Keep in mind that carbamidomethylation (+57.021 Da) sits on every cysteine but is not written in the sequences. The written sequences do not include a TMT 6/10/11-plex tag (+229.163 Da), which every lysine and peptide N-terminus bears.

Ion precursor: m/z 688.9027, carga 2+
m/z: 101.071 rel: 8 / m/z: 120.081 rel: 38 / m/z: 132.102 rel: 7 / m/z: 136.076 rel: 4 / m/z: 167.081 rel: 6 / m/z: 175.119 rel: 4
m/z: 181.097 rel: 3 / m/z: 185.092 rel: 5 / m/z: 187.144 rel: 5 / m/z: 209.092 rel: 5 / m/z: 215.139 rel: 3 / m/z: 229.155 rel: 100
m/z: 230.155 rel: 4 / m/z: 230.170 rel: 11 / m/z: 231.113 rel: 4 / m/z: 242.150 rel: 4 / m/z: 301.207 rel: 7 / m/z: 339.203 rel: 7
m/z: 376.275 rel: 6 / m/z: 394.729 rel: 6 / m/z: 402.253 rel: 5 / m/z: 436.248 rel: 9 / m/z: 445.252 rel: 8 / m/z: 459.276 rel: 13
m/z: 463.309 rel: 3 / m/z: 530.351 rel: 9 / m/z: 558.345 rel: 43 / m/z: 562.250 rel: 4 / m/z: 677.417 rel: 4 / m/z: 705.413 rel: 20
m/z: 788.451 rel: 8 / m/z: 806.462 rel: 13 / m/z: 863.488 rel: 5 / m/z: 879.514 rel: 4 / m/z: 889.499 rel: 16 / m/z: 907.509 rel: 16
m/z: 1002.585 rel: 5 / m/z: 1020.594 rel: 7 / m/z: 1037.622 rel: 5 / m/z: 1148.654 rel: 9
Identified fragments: y1 at 132.102 | y2 at 229.155 | b1 at 301.207 | b2 at 402.253 | b3 at 459.276 | b4 at 558.345 | b5 at 705.413 | b6 at 806.462 | b7 at 907.509 | b8 at 1020.594 | b9 at 1148.654 | y3-H2O at 339.203 | b6-H2O at 788.451 | b7-H2O at 889.499 | b8-H2O at 1002.585 | a4 at 530.351 | a5 at 677.417 | a7 at 879.514 | internal TL-CO at 187.144 | internal TL at 215.139 | internal LQ at 242.150 | imm(Q) at 101.071 | imm(F) at 120.081 | cleaved tag at 230.170
Match: ATGVFTTLQPL - 99%
Chemical formula: C61[13C]4H106N13[15N]O18
Calculated mass: 1375.7914 Da
Precursor mass error: -0.4 ppm
Bond coverage: 10 of 10
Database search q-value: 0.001
Protein's organism: Canis lupus
Observed mass: 1375.791 Da
Cleavage: one end was not made by the enzyme

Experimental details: Sample source (organism): Canis lupus. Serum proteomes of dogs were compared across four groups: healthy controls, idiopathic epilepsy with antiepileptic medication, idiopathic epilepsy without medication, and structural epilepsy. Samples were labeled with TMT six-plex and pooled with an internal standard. Experimental condition: material: serum. The proteins were cleaved with trypsin. MS used: Q Exactive.